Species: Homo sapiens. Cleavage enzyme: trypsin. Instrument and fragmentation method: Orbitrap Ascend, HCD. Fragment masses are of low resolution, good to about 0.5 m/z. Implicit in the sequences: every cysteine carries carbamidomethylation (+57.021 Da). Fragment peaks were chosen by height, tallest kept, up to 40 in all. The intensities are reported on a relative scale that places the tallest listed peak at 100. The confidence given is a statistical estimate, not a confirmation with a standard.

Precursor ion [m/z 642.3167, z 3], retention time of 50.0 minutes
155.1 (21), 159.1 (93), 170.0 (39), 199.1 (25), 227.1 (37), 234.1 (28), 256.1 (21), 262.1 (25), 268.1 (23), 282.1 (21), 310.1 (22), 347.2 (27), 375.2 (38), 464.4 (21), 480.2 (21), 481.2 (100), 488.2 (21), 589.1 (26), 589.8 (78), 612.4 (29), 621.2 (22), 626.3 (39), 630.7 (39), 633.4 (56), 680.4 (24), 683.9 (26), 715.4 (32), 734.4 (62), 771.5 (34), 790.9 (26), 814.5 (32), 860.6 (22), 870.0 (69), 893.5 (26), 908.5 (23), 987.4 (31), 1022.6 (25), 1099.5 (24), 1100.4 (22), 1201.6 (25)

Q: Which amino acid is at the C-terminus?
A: Lysine, written K.

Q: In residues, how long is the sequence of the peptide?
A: The peptide is 16 residues long.

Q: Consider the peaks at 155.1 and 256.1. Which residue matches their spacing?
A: Measured gap 101.0 versus residue mass 101.0: a match to threonine (T).

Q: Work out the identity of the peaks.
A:
y1 +K[Label:13C(6)15N(2)] 155.1
y2 +T 256.1
y4 +PQ 481.2
y7 +MR[Label:13C(6)15N(4)]D 893.5
y10++ +CVV 626.3
y11++ +D 683.9
y12++ +T 734.4
y13++ +L 790.9
y15++ +GT 870.0
b13++ 771.5
immonium W 159.1

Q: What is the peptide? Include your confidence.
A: WGTLTDCVVMR[Label:13C(6)15N(4)]DPQTK[Label:13C(6)15N(2)]
Reliability: 99%